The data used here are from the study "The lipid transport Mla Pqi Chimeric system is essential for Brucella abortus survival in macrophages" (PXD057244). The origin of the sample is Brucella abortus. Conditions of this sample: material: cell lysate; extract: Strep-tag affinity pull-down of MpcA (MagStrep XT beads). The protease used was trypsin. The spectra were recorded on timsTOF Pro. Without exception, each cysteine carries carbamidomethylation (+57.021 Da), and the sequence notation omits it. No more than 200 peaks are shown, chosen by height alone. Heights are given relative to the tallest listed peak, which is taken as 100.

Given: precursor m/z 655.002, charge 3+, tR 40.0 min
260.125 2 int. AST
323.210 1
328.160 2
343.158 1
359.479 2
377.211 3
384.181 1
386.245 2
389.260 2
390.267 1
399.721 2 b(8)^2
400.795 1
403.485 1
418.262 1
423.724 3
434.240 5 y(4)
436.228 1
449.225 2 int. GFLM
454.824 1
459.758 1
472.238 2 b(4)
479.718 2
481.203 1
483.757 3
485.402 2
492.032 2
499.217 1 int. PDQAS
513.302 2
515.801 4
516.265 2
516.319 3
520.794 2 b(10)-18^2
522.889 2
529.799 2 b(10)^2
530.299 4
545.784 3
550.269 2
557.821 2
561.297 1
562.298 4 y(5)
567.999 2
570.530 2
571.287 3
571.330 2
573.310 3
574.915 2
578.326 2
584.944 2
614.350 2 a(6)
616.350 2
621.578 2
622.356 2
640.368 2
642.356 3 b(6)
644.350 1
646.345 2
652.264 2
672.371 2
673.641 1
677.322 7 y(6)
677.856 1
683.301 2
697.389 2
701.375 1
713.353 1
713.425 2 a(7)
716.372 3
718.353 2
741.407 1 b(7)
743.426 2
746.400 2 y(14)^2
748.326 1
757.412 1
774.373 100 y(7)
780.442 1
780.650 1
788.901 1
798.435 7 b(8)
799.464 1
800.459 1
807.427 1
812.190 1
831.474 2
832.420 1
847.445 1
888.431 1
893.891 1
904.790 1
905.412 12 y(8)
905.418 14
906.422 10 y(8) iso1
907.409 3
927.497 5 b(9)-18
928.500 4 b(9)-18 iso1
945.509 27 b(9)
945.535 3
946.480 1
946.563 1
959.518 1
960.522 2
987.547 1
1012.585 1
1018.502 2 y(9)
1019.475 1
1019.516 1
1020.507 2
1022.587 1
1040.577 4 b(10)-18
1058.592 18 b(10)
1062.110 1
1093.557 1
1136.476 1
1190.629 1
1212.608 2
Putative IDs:
#1 EVKDAVVGFLMPDQASTR [99%]
Modified residues: none
Explained intensity: 59%
Bond coverage: 10 of 17
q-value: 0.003
Observed mass: 1961.984 Da
Termini: one end was not made by the enzyme
Order taken from the database: E1-D4, A5-V6, A15-R18